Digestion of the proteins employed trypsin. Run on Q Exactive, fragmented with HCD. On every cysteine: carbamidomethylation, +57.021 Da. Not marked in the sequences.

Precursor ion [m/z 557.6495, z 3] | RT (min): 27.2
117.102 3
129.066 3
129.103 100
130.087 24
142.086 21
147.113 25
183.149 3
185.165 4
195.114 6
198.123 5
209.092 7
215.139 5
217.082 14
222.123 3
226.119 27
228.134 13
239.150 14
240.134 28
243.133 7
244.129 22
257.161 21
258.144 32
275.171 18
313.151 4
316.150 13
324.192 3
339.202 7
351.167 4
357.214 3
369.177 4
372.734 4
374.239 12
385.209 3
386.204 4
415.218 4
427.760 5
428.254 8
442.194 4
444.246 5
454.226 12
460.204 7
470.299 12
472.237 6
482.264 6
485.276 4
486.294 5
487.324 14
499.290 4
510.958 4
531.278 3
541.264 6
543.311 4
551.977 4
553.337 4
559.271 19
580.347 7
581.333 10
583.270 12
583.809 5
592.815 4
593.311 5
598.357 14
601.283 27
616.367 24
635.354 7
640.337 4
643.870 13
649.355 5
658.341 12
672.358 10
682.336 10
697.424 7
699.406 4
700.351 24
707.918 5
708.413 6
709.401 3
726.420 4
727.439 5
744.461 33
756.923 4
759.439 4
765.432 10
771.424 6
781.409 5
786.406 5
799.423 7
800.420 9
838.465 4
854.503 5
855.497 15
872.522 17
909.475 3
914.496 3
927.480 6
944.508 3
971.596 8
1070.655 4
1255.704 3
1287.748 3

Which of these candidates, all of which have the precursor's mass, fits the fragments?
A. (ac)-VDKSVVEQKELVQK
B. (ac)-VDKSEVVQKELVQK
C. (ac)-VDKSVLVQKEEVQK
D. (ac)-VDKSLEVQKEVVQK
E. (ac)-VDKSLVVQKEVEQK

Selected: B, (ac)-VDKSEVVQKELVQK. Count the b and y ions that match: 18 for A, 23 for B, 10 for C, 10 for D and 8 for E.

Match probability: 99%
Ions assigned: 129.103 -> y1-18; 744.461 -> y6; 258.144 -> y2-17; 601.283 -> b5; 147.113 -> y1; 700.351 -> b6; 616.367 -> y5; 130.087 -> y1-17; 244.129 -> int(DK); 142.086 -> b1; 257.161 -> y2-18; 275.171 -> y2; 872.522 -> y7; 855.497 -> y7-17; 217.082 -> int(SE); 487.324 -> y4; 598.357 -> y5-18; 228.134 -> int(VQ); 643.870 -> y11^2; 316.150 -> int(SEV); 374.239 -> y3; 583.270 -> b5-18; 470.299 -> y4-17; 454.226 -> b4-18; 682.336 -> b6-18; 765.432 -> y13^2; 672.358 -> a6; 428.254 -> y7-17^2; 971.596 -> y8; 799.423 -> b7; 635.354 -> y11-17^2; 243.133 -> int(EL); 460.204 -> int(DKSE); 708.413 -> y12^2 isotope; 472.237 -> b4; 927.480 -> b8; 771.424 -> a7; 727.439 -> y6-17; 583.809 -> b10-18^2; 781.409 -> b7-18; 427.760 -> y7-18^2; 444.246 -> a4; 707.918 -> y12^2; 486.294 -> y8^2; 854.503 -> y7-18; 649.355 -> b11^2; 215.139 -> int(EL-28); 593.311 -> b10^2 isotope; 415.218 -> int(SEVV); 592.815 -> b10^2; 551.977 -> parent-17^3; 756.923 -> y13-17^2; 699.406 -> y12-17^2; 499.290 -> int(QKEL); 372.734 -> y6^2; 1070.655 -> y9; 386.204 -> int(QKE); 385.209 -> b3; 909.475 -> b8-18; 357.214 -> a3